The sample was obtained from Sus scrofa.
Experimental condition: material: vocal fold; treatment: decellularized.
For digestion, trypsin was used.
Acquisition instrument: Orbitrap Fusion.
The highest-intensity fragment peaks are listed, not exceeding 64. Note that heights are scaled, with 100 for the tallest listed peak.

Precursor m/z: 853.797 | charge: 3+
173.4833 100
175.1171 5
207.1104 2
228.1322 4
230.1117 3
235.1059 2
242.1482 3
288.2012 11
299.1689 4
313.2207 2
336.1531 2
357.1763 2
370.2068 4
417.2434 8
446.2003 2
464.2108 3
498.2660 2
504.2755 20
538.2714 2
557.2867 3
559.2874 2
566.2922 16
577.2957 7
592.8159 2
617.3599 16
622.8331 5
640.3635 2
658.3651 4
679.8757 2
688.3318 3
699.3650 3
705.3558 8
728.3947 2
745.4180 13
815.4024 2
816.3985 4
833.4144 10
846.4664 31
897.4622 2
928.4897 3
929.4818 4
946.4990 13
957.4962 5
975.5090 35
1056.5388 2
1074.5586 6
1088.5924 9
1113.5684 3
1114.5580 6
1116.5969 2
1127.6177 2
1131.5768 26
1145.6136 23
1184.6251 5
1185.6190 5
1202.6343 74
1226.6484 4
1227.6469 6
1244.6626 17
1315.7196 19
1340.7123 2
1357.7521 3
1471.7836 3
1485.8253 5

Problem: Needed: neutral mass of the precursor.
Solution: Evaluating 3 × (m/z − 1.00728) gives 2558.369 Da.

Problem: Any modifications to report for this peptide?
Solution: No, none.

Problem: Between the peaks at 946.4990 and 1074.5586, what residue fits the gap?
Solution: The gap equals 128.0596 and corresponds to glutamine (Q), which has a residue mass of 128.0586.

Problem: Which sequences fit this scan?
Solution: YATQLQQIQGLIGGLETQLSELR
Certainty: 99%

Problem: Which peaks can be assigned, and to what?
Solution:
mz,ion
175.1171,y1
207.1104,a2
228.1322,IGG internal
230.1117,TQ internal
235.1059,b2
242.1482,QL internal
288.2012,y2
299.1689,IQG internal
336.1531,b3
357.1763,GGLE internal
370.2068,QLQ internal
417.2434,y3
446.2003,b4-H2O
464.2108,b4
498.2660,QLQQ internal
504.2755,y4
559.2874,b5-H2O
577.2957,b5
592.8159,y11-H2O++
617.3599,y5
658.3651,y12++
688.3318,b6-NH3
705.3558,b6
728.3947,y6-NH3
745.4180,y6
815.4024,b7-H2O
833.4144,b7
846.4664,y7
928.4897,b8-H2O
946.4990,b8
957.4962,y8-H2O
975.5090,y8
1056.5388,b9-H2O
1074.5586,b9
1088.5924,y9
1113.5684,b10-H2O
1114.5580,b10-NH3
1131.5768,b10
1145.6136,y10
1184.6251,y11-H2O
1185.6190,y11-NH3
1202.6343,y11
1226.6484,b11-H2O
1227.6469,b11-NH3
1244.6626,b11
1315.7196,y12
1340.7123,b12-NH3
1357.7521,b12
1471.7836,b14
1485.8253,y14

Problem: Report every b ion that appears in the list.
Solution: b2, b3, b4, b5, b6, b7, b8, b9, b10, b11, b12 and b14.

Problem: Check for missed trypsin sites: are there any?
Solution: No missed sites.

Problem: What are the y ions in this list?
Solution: y1, y2, y3, y4, y5, y6, y7, y8, y9, y10, y11, y12 and y14.

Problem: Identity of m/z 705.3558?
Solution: m/z 705.3558: b6, the first 6 residues (YATQLQ), charge 1+.